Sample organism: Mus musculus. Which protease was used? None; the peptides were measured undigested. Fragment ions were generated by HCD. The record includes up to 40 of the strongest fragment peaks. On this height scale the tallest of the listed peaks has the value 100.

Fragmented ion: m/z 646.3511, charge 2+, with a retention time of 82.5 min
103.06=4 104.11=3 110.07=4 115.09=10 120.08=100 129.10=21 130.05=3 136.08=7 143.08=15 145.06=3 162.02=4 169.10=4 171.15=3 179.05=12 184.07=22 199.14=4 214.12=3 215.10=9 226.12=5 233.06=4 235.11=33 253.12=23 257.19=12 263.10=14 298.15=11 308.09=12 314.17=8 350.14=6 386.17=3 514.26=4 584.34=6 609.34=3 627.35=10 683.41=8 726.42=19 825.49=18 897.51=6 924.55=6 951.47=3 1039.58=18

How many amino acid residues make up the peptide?
13 amino acid residues.

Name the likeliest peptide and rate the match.
AAAGDKLVVVDFS
Probability correct: 99%
Also possible: none

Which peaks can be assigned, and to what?
120.08: immonium F, 235.11: y2-H2O, 253.12: y2, 726.42: b8, 825.49: b9, 1039.58: b11, 143.08: b2, 263.10: internal-DF, 115.09: a2, 627.35: b7, 215.10: internal-VD, 314.17: internal-VVD, 350.14: y3-H2O, 924.55: b10, 199.14: internal-VV, 514.26: b6, 171.15: internal-VV-CO, 214.12: b3, 609.34: b7-H2O, 386.17: b5

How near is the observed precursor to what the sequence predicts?
Computed m/z 646.3483, giving +4.4 ppm error.